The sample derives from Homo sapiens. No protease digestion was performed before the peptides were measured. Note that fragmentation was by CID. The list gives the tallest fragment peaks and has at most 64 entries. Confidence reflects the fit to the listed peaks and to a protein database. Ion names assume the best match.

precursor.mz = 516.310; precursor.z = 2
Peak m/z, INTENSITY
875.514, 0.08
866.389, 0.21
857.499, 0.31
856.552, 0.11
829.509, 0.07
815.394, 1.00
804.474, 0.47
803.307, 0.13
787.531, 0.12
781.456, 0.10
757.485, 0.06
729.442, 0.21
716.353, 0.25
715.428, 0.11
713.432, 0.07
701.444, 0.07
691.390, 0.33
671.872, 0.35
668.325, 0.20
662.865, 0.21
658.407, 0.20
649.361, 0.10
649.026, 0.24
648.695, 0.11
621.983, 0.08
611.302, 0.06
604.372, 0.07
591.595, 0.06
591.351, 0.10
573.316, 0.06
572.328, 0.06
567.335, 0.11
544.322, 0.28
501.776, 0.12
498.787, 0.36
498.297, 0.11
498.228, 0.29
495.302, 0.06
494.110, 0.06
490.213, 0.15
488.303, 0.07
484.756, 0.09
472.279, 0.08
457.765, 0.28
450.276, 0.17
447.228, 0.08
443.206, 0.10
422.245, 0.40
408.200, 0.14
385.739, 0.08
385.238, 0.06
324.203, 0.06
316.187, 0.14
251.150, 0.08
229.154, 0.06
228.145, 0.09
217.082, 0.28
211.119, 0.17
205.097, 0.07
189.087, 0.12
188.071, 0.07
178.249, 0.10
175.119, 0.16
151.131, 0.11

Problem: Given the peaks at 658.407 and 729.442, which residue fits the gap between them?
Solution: The difference is 71.035, which corresponds to alanine (A), residue mass 71.037.

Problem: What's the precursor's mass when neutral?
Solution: With 1.00728 as the proton mass, (m/z − 1.00728) × 2 = 1030.605 Da.

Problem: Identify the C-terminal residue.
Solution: Arginine, written R.

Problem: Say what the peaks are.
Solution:
  175.119 y1 +R
  544.322 y5
  691.390 y6 +F
  804.474 y7 +L
  228.145 b2 +AR
  488.303 b4 +LF
  658.407 b6 +GL
  729.442 b7 +A
  857.499 b8 +Q
  472.279 y8-NH3^2
  211.119 b2-NH3
  324.203 b3-NH3
  701.444 a7
  829.509 a8

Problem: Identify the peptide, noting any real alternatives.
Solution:
1. ARLFGLAQR: very high, 99%

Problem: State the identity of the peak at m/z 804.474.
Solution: m/z: 804.474 | Ion: y7 | Description: the last 7 residues (LFGLAQR), charge 1+

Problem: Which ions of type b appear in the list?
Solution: b2, b4, b6, b7 and b8.

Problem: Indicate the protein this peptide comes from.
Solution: Nuclear factor NF-kappa-B p100 subunit (NFKB2, Q00653), residues 448 to 456.